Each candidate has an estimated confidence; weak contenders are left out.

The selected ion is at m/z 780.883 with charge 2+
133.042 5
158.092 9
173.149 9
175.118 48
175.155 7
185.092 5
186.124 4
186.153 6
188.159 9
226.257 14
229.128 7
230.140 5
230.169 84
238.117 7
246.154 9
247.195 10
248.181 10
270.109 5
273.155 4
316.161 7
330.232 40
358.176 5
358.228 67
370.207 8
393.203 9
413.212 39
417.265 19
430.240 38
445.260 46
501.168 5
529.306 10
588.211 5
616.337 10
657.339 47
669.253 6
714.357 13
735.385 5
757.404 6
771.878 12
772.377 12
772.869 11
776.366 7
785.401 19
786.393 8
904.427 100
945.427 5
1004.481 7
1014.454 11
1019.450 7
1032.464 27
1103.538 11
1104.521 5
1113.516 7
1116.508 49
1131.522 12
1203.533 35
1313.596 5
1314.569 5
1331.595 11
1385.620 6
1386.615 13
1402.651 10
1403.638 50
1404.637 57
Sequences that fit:
#1 (+229.16)-QSPDGAC(+57.02)SVPSAR: 99%
Formula: C60[13C]4H106N19[15N]O23S
Theoretical neutral mass: 1559.7565 Da
Matched intensity: 72%
Cleavages seen: 11 of 12
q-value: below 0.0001
Protein's organism: Homo sapiens
Observed mass: 1559.751 Da
Order taken from the database: P10-S11
Interpreted peaks:
  133.042 imm C(cam)
  158.092 y1-17
  175.118 y1
  185.092 int SP
  229.128 y2-17
  230.169 intact tag
  246.154 y2
  270.109 int PDG
  316.161 y3-17
  330.232 a1
  358.228 b1
  413.212 y4-17
  417.265 a2
  430.240 y4
  445.260 b2
  529.306 y5
  616.337 y6
  657.339 b4
  714.357 b5
  757.404 a6
  771.878 precursor-18^2
  772.377 precursor-17^2
  776.366 y7
  785.401 b6
  904.427 y9
  945.427 b7
  1014.454 b8-18
  1019.450 y10
  1032.464 b8
  1103.538 a9
  1113.516 b9-18
  1116.508 y11
  1131.522 b9
  1203.533 y12

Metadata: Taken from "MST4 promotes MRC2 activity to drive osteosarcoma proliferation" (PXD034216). Origin (species): Homo sapiens. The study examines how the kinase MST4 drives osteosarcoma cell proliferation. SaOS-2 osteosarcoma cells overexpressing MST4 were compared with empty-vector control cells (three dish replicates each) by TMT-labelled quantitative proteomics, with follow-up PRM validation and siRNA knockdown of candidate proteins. Sample conditions: strain: SaOS-2; material: osteosarcoma cells; tmt mix: MST4 overexpression and empty vector control, three replicates each. The digestion used trypsin. Mass spectrometer: Orbitrap Fusion. Fragmentation method: HCD.